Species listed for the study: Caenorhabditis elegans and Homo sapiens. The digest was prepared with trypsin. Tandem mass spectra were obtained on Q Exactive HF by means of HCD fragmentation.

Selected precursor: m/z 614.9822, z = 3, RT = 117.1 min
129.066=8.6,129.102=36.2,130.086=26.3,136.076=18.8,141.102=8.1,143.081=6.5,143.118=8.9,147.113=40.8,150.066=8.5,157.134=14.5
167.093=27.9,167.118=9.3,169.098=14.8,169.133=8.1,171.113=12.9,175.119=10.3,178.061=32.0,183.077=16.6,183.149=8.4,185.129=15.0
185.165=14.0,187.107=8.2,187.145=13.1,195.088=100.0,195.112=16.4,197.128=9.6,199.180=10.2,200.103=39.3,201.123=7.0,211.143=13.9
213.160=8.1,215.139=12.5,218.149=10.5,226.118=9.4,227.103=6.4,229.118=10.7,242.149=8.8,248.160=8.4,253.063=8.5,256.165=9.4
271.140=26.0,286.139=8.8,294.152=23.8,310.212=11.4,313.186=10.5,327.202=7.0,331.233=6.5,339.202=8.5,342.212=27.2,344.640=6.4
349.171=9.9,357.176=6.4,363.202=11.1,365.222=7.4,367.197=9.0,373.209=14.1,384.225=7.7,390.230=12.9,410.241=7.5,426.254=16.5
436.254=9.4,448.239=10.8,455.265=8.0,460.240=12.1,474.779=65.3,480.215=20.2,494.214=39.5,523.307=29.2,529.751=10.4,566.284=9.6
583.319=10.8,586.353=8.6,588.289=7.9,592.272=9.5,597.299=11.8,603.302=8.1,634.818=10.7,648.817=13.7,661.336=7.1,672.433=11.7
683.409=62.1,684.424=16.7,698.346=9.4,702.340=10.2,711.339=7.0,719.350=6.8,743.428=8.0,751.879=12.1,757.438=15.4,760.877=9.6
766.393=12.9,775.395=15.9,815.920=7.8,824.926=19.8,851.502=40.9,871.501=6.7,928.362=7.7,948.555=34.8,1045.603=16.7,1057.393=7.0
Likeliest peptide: GHVIDQVAEVPLVVSDK plus a calcium ion in place of two protons (+37.947 Da), site not determined
Conf.: probable
Other possibilities: nothing close
Source protein: Large ribosomal subunit protein uL4 (rpl-4, O02056); Organism: Caenorhabditis elegans; Observed mass: 1841.925 Da
Fragment matches: 147.113: y1 +K, 349.171: y3 +SD, 448.239: y4 +V, 757.438: y7 +PLV, 597.299: y11²⁺, 661.336: y12²⁺ +Q, 775.395: y14²⁺ +ID, 824.926: y15²⁺ +V, 195.088: b2 +GH, 294.152: b3 +V, 494.214: b9²⁺, 592.272: b11²⁺ +VP, 648.817: b12²⁺ +L, 698.346: b13²⁺ +V, 129.102: y1-H2O, 130.086: y1-NH3, 766.393: y14-H2O²⁺, 815.920: y15-H2O²⁺, 167.093: a2, 310.212: VPL internal, 357.176: IDQ internal